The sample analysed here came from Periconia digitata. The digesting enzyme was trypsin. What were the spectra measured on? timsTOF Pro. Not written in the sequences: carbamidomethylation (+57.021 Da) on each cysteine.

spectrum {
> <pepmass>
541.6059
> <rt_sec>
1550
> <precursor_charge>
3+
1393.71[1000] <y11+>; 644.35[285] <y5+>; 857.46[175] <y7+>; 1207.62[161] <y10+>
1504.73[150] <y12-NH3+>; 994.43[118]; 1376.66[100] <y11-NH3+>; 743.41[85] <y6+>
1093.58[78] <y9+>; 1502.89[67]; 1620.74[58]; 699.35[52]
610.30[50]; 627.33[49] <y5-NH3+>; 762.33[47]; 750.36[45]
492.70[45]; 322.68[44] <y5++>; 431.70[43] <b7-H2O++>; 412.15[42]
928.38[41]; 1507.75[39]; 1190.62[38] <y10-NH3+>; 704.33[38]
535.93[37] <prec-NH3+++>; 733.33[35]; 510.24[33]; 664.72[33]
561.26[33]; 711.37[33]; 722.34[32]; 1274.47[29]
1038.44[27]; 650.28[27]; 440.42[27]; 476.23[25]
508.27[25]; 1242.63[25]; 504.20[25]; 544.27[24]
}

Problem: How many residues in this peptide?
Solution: A total of 13 residues.

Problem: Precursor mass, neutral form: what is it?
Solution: 1621.796 Da; that is (m/z − 1.00728) times 3.

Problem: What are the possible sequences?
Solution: TQWNVHNVPCLVR
ID confidence: high
Lower-ranked matches: none close